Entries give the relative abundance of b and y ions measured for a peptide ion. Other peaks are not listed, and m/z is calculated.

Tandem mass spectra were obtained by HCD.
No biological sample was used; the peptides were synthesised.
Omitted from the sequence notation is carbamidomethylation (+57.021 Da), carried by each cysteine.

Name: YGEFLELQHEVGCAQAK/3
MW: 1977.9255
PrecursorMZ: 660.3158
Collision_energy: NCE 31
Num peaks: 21
147.1128 63 y1
218.1499 27 y2
221.0921 100 b2
346.2085 7 y3
350.1347 55 b3
417.2456 9 y4
497.2031 13 b4
500.2375 29 y9²⁺
577.2762 9 y5
620.8088 33 y11²⁺
634.2977 48 y6
685.3301 41 y12²⁺
733.3661 48 y7
741.8721 57 y13²⁺
815.4063 66 y14²⁺
862.4088 36 y8
879.9276 22 y15²⁺
908.4384 57 y16²⁺
999.4677 32 y9
1127.5262 14 y10
1369.6528 6 y12

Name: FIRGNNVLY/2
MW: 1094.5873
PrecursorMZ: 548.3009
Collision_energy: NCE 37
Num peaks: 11
182.0812 23 y1
261.1598 1 b2
295.1652 11 y2
351.6877 6 b6²⁺
401.2219 2 b7²⁺
417.2609 3 b3
588.3253 8 b5
702.3682 100 b6
801.4366 35 b7
835.4421 1 y7
914.5207 7 b8

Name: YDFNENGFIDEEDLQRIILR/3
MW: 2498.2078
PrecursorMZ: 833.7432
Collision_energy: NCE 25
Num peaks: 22
175.1190 6 y1
279.0975 100 b2
288.2030 1 y2
399.7690 1 y6²⁺
401.2871 1 y3
426.1660 22 b3
456.3111 10 y7²⁺
513.8246 5 y8²⁺
540.2089 13 b4
578.3458 5 y9²⁺
642.8671 18 y10²⁺
669.2515 20 b5
700.3806 35 y11²⁺
756.9227 46 y12²⁺
830.4568 23 y13²⁺
840.3159 2 b7
858.9676 67 y14²⁺
911.6149 2 y7
915.9891 71 y15²⁺
980.5104 39 y16²⁺
1037.5319 39 y17²⁺
1111.0660 21 y18²⁺